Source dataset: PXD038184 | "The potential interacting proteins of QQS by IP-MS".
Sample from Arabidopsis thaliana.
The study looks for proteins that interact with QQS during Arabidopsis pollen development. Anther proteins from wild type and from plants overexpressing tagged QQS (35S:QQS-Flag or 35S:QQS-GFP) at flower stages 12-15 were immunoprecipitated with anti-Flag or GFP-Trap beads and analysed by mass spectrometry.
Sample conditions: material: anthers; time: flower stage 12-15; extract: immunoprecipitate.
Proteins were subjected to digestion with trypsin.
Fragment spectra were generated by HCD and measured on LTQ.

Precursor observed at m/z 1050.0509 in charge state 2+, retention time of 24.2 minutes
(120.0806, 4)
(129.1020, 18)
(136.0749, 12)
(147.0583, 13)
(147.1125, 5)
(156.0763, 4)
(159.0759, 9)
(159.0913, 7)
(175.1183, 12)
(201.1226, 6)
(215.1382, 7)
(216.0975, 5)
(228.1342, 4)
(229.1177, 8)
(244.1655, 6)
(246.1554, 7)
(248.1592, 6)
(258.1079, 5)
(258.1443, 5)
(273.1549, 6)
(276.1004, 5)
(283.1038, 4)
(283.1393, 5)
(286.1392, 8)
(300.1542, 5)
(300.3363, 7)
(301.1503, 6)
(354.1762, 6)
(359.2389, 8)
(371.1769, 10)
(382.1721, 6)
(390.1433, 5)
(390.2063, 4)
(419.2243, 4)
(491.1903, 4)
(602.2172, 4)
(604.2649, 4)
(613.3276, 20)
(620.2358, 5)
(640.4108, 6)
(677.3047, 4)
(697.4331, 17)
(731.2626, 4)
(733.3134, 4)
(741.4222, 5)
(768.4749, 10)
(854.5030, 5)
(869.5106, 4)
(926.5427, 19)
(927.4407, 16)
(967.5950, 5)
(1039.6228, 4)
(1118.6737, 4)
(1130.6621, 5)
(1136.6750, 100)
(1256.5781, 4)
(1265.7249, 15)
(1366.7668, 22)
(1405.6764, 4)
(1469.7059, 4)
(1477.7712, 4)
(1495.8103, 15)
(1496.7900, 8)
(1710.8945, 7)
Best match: ITC[Propionamide]SQETEPLGTAGPLALAR
Confidence: 0.90
Modified residues: propionamide on C3 | Calculated monoisotopic mass: 2098.0729 Da | Precursor error: +6.9 ppm | Bonds covered: 15 of 19 | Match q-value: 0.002 | Neutral mass: 2098.087 Da | Residues the ladder does not order: I1-T2, S4-Q5, P15-A17
Fragment matches: 159.0759 GT internal, 175.1183 y1, 215.1382 b2, 216.0975 SQ internal, 246.1554 y2, 258.1079 QE internal, 276.1004 TC[Propionamide] internal, 359.2389 y3, 371.1769 b3-H2O, 390.1433 C[Propionamide]SQ internal, 491.1903 TC[Propionamide]SQ internal, 640.4108 y6, 697.4331 y7, 733.3134 b6, 768.4749 y8, 869.5106 y9, 926.5427 y10, 1039.6228 y11, 1118.6737 y12-H2O, 1136.6750 y12, 1265.7249 y13, 1366.7668 y14, 1495.8103 y15, 1710.8945 y17